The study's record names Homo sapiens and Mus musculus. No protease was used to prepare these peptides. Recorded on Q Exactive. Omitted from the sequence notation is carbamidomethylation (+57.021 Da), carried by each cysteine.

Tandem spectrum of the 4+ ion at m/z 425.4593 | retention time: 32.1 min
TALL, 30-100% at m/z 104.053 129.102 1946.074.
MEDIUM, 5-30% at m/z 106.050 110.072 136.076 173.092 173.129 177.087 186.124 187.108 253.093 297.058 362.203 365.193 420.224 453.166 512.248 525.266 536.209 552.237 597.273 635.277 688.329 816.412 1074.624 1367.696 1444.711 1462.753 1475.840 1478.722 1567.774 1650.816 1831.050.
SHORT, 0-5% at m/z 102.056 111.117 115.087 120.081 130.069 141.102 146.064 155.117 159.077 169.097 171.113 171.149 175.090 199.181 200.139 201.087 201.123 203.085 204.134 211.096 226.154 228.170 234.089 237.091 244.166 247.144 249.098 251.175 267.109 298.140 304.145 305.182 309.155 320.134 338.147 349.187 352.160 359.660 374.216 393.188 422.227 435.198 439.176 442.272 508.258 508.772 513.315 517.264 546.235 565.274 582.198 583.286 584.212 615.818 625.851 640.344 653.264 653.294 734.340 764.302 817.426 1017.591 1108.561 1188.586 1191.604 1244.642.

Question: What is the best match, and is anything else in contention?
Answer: MAEHDVTVKYYGKAS
Estimated probability: 0.99
Other contenders: none

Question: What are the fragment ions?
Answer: imm(E) (102.056), imm(M) (104.053), y1 (106.050), imm(H) (110.072), imm(Y) (136.076), y2-H2O (159.077), y4-NH3++ (173.092), a2 (175.090), y2 (177.087), b2 (203.085), y3 (305.182), internal AEH-H2O (320.134), internal AEH (338.147), internal YGK (349.187), internal HDV (352.160), y4 (362.203), internal YGKA (420.224), y9++ (508.772), internal KYYG (512.248), y5 (525.266), b5 (584.212), y11++ (615.818), y6 (688.329), y12 (1367.696), y13-H2O (1478.722), y14 (1567.774)